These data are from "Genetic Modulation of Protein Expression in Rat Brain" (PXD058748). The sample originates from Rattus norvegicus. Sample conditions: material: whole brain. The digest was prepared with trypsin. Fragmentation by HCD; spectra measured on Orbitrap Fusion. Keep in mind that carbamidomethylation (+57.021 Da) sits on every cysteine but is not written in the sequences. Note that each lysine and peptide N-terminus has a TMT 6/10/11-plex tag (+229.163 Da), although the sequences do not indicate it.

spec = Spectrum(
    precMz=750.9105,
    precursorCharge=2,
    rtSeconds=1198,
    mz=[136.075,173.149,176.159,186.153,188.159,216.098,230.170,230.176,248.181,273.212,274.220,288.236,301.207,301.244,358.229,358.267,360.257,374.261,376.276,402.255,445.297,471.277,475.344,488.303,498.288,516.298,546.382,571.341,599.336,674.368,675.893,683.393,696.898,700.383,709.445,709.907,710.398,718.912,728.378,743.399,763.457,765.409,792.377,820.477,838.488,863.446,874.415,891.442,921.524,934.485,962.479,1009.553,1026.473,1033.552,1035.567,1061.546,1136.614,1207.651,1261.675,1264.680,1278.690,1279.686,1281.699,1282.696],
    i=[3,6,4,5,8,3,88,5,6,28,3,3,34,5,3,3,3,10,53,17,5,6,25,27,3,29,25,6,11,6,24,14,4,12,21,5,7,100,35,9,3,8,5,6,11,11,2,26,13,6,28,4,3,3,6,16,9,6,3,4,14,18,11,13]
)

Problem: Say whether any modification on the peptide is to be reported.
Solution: Yes. To be listed: oxidation on M4.

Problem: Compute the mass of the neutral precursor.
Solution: 1499.806 Da, from (m/z − 1.00728) × 2.

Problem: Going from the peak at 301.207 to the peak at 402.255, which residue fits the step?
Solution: Gap: 101.048 | Match: threonine (T) | Residue mass: 101.048

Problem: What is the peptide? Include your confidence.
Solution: ATNM[+15.9949]EYAVK
Est. probability: 99%
Lower-ranked matches: none

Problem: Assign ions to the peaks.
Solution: 718.912 is precursor-CH4SO++, 230.170 is whole tag, 376.276 is y1, 728.378 is b5-CH4SO, 301.207 is b1, 516.298 is b3, 962.479 is b7-CH4SO, 273.212 is a1, 488.303 is a3, 891.442 is b6-CH4SO, 546.382 is y3, 475.344 is y2, 709.445 is y4, 402.255 is b2, 1061.546 is b8-CH4SO, 921.524 is y6-CH4SO, 838.488 is y5, 599.336 is b4-CH4SO, 374.261 is a2, 1136.614 is y8-CH4SO, 1035.567 is y7-CH4SO, 820.477 is y5-H2O, 792.377 is b5, 136.075 is Y immonium, 1026.473 is b7, 358.267 is y1-H2O, 498.288 is b3-H2O

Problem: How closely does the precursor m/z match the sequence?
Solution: The calculated m/z is 750.9103, so the error is +0.3 ppm.

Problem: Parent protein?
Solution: Ribosomal protein S6 kinase alpha-1 (Rps6ka1, Q63531), residues 439 to 447.